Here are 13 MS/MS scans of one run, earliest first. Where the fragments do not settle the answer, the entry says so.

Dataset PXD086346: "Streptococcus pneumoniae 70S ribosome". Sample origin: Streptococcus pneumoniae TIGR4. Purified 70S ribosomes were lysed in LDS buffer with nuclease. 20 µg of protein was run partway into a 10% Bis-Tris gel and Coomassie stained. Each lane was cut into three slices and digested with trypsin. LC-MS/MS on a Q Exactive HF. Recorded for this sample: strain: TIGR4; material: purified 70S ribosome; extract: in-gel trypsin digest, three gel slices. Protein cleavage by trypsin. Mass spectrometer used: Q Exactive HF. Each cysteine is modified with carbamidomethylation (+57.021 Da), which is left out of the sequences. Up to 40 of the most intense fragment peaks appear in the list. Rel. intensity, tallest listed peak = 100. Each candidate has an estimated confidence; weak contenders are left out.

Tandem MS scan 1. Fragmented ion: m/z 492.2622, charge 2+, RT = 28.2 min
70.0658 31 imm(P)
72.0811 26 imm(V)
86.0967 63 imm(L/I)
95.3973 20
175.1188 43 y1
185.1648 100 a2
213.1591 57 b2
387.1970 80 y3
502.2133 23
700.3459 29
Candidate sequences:
- VIAPTDPDR (probable)

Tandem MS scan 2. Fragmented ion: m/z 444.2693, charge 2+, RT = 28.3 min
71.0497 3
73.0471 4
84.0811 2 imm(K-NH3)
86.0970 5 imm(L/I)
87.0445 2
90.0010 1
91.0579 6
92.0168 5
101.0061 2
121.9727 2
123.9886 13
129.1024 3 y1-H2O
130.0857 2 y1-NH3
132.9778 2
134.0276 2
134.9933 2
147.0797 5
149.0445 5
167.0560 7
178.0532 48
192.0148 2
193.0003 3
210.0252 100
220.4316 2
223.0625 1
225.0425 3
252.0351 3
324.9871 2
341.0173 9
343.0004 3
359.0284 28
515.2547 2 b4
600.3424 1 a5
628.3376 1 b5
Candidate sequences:
- TREQLLK (probable)

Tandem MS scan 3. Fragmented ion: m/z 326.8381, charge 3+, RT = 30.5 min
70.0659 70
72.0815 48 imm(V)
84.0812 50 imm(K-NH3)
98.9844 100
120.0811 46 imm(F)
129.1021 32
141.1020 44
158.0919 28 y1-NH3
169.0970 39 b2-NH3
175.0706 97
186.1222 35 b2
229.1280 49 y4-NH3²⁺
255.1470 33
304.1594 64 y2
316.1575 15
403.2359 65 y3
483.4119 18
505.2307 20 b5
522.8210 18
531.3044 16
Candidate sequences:
- KGDFGAVER (confident)

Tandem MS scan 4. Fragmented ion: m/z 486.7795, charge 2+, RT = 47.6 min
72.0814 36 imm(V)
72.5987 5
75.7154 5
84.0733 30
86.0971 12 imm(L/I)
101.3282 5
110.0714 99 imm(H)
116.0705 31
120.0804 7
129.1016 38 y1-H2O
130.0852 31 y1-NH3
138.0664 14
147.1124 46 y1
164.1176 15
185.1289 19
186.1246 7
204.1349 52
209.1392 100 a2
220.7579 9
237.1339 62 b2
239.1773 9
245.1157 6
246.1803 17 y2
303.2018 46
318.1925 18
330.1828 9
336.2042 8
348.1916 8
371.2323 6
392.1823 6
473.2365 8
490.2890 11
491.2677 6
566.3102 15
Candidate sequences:
- HVDYVIVK (probable)

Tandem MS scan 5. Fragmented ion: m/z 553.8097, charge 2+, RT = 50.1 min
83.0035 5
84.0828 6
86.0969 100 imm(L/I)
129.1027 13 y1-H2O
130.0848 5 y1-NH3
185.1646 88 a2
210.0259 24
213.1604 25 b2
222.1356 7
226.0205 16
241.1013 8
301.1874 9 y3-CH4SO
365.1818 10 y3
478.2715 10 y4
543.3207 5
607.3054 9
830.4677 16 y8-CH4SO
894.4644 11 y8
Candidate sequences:
- IVSSIELM[Oxidation]AK (probable)

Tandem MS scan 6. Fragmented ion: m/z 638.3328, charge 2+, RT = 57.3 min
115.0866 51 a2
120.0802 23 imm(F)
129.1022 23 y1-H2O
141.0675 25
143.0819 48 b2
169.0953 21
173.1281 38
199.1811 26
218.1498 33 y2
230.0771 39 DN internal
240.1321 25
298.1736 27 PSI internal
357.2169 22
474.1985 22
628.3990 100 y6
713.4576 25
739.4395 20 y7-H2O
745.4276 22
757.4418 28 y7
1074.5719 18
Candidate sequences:
- AADNFEPSIIAK (probable)

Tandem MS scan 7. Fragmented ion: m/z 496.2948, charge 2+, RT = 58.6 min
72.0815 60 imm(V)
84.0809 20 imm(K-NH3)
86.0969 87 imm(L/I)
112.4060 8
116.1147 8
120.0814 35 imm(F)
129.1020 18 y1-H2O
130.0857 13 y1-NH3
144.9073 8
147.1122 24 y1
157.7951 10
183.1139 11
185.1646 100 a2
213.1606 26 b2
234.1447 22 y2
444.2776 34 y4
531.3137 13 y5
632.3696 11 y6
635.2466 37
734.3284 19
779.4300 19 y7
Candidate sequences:
- VLFTSPISK (confident)

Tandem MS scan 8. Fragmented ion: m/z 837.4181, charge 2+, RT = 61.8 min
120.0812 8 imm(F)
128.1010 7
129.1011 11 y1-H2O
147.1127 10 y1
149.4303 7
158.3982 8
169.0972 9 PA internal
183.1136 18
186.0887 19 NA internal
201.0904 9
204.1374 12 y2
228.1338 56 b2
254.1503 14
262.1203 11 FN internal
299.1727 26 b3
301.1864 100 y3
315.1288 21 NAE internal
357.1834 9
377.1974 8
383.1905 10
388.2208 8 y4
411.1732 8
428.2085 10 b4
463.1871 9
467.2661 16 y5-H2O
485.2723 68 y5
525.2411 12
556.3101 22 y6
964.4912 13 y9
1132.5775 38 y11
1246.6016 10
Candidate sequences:
- INAENPAFNFAPSPGK (confident)

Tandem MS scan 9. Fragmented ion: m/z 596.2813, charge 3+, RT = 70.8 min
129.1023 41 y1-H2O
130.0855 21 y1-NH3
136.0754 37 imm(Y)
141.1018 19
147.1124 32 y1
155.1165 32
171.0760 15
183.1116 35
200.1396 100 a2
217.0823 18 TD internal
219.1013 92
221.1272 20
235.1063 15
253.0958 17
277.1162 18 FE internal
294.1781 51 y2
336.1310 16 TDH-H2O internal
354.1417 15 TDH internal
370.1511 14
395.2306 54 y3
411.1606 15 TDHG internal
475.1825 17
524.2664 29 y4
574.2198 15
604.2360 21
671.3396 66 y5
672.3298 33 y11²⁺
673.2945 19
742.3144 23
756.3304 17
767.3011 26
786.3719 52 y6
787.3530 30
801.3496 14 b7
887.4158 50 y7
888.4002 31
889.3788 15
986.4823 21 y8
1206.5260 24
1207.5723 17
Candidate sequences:
- NLTDHGYVTDFETFK (confident)

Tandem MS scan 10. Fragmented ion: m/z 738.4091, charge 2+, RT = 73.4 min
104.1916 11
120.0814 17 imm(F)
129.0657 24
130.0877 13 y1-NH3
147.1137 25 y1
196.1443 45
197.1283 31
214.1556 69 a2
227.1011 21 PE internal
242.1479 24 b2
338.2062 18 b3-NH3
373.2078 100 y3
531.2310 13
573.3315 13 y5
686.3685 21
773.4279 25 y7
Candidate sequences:
- QILSNFSLSIPEK (probable)

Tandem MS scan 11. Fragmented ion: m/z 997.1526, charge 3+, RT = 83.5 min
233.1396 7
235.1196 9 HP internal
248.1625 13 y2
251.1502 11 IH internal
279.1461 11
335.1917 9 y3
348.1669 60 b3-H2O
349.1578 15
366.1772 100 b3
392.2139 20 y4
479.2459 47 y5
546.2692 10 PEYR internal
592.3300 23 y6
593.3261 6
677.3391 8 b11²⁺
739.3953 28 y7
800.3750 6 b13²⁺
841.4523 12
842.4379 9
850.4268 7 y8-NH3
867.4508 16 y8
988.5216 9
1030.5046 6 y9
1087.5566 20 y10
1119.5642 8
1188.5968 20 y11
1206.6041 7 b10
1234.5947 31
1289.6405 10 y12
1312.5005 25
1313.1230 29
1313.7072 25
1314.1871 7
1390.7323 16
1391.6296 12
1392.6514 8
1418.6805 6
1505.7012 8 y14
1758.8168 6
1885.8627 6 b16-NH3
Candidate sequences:
- DIHPEYRPVVFMDTTTGYQFLSGSTK (confident)

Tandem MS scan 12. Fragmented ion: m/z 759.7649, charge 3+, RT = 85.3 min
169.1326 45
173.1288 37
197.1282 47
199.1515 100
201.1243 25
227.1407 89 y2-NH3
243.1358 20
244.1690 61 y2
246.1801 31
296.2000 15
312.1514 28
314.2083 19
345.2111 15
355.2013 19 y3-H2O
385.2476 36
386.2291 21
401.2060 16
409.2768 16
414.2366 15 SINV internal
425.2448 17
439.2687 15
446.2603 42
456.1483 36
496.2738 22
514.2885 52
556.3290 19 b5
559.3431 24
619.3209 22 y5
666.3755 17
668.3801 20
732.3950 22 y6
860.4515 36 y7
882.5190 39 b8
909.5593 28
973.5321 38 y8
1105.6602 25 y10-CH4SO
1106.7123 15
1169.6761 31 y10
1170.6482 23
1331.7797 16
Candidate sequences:
- IILESINVPEPVIQLM[Oxidation]VEPK (probable)

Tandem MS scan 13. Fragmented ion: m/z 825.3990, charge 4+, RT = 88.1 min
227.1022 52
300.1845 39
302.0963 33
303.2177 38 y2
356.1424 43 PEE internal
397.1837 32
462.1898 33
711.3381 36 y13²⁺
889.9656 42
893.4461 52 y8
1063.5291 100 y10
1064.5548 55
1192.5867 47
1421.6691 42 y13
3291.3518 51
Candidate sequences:
- QAFYTQSPEEVLQAVDATEQGLSSSEAEKR (possible)